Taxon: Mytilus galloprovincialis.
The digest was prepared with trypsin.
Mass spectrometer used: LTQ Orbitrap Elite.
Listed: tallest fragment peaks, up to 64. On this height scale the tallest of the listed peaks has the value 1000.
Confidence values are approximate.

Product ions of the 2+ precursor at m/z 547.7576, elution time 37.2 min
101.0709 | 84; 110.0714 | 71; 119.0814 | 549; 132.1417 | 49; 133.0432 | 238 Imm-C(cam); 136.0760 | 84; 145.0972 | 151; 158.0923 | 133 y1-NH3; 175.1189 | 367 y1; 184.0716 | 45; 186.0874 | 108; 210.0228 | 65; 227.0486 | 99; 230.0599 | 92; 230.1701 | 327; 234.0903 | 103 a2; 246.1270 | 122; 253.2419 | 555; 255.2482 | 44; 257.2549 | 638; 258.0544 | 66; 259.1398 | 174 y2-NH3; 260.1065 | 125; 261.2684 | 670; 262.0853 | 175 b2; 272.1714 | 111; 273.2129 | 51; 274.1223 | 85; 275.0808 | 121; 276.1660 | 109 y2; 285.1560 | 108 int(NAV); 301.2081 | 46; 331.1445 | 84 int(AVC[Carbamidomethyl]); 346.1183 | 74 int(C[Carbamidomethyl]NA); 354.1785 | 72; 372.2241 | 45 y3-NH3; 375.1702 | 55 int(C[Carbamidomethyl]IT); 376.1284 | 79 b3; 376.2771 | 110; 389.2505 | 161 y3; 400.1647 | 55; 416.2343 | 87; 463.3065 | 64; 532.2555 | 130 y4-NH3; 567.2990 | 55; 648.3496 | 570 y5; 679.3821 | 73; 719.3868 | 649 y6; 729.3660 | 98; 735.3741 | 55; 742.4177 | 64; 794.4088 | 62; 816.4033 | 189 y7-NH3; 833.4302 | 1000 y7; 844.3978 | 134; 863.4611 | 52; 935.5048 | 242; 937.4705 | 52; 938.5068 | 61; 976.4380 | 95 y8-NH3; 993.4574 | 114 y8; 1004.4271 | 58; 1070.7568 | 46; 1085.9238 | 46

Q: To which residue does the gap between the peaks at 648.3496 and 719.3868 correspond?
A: The spacing comes out at 71.0372. That corresponds to alanine (A), residue mass 71.0371.

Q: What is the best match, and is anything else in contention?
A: TC[Carbamidomethyl]NAVC[Carbamidomethyl]ITR
Certainty: 99%
Other possibilities: none found

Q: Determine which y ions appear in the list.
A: y1, y2, y3, y5, y6, y7 and y8.

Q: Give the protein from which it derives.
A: Cilia- and flagella-associated protein 52 (MGAL_10B001366, A0A8B6F1U6), residues 418 to 426; it is shared, with other genes numbering 1.

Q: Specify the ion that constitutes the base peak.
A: The signal at m/z 833.4302 is annotated y7: the last 7 residues (NAVCITR), charge 1+.